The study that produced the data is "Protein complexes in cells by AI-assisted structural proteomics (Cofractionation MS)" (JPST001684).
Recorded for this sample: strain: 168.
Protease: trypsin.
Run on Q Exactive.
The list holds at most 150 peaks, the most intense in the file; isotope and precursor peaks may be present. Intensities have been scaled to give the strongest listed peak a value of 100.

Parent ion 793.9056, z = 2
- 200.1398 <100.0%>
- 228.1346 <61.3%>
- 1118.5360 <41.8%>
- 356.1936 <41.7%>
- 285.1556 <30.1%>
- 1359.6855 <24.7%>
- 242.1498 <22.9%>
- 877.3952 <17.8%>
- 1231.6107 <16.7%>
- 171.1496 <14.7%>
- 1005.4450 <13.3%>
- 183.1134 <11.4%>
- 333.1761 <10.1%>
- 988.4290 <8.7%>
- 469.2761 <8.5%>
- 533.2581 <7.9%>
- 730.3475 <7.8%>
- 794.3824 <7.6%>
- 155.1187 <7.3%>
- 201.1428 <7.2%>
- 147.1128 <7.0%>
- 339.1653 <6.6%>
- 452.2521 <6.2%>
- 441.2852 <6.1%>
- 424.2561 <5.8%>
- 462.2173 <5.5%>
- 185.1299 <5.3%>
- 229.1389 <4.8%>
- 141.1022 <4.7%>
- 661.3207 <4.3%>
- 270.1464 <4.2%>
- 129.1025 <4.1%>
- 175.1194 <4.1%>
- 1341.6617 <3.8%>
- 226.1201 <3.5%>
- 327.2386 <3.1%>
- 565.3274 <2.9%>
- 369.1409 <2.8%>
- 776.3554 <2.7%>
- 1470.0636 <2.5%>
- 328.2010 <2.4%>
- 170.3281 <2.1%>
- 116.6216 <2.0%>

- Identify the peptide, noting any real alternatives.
  NIGAILQTDQAEADK, confident, 99%

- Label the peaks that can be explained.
  129.1025 [y1-H2O]; 147.1128 [y1]; 185.1299 [int AI]; 200.1398 [a2]; 201.1428 [a2 13C]; 228.1346 [b2]; 229.1389 [b2 13C]; 242.1498 [int LQ]; 285.1556 [b3]; 328.2010 [a4]; 333.1761 [y3]; 339.1653 [b4-NH3]; 356.1936 [b4]; 441.2852 [a5]; 452.2521 [b5-NH3]; 462.2173 [y4]; 469.2761 [b5]; 533.2581 [y5]; 565.3274 [b6-NH3]; 661.3207 [y6]; 776.3554 [y7]; 877.3952 [y8]; 988.4290 [y9-NH3]; 1005.4450 [y9]; 1118.5360 [y10]; 1231.6107 [y11]; 1341.6617 [y13-H2O]; 1359.6855 [y13]

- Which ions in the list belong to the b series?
  b2, b3, b4 and b5.